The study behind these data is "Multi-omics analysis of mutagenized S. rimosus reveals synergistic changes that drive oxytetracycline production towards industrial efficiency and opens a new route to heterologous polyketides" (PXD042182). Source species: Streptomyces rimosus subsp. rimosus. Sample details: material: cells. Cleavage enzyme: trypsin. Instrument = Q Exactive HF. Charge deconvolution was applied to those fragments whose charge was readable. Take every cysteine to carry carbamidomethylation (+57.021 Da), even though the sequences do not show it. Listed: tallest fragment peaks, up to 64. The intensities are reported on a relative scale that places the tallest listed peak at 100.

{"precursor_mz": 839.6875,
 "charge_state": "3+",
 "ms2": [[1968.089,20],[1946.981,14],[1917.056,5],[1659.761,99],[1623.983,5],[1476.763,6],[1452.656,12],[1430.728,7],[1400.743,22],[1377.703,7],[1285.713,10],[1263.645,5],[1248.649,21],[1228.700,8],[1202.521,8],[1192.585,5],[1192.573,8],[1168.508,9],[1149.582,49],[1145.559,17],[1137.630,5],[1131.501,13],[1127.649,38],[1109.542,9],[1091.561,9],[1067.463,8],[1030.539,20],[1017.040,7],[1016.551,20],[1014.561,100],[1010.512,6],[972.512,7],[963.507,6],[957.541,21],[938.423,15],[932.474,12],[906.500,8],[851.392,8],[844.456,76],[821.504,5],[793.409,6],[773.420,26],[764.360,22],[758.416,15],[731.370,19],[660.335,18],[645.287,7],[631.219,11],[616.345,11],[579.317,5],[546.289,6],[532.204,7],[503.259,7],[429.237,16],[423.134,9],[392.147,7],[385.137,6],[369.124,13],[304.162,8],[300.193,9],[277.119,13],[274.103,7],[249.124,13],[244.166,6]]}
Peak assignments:
  304.16 y(2) +ER
  764.36 y(6)
  851.39 y(7) +S
  938.42 y(8) +S
  1067.46 y(9) +E
  1168.51 y(10) +T
Proposed sequence: DVSMDFAYGESFTESSPEAYER, probability 90%
Mods: none
Calculated mass: 2516.0326 Da
Cleavages seen: 6 of 21
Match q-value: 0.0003
From protein: Glucose-6-phosphate 1-dehydrogenase (zwf, A0ABY3ZA83)
Order not shown by the fragments: D1-F12, P17-Y20, E21-R22